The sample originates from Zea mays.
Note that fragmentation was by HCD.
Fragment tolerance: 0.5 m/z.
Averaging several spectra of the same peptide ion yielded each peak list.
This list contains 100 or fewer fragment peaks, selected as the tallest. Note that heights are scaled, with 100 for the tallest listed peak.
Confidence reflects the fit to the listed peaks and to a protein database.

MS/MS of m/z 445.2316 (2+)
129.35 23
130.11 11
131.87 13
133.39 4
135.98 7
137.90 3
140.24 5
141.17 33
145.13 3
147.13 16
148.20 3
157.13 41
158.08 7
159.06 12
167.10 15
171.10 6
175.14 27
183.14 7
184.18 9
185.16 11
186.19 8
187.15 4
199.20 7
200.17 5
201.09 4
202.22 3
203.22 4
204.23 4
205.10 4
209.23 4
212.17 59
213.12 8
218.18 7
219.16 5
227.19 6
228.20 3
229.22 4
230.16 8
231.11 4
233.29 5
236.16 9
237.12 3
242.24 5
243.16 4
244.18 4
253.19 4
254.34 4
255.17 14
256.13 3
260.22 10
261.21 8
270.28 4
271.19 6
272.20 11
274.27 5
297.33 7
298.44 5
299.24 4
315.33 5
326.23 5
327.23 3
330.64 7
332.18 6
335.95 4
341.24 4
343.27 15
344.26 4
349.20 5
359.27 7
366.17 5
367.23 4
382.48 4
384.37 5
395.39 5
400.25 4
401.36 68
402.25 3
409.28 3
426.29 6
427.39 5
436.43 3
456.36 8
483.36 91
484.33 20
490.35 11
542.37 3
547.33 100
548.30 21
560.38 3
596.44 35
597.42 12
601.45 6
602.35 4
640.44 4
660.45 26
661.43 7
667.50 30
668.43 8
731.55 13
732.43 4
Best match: GTAIGM(ox)APR
Certainty: firm, 99%
Competing matches: none close
Formula: C36H64N12O12S | Monoisotopic mass: 888.4487 Da
Marked peaks: b(2)-H2O 141.17, y(1)-H2O 157.13, b(2) 159.06, y(1) 175.14, b(3)-H2O 212.17, b(3) 230.16, y(2)-NH3 255.17, y(2) 272.20, y(3) or b(4) 343.27, b(5) 400.25, y(4) 490.35, y(5) 547.33, y(5) 13C 548.30, y(6) 660.45, y(6) 13C 661.43, y(7) 731.55, y(7) 13C 732.43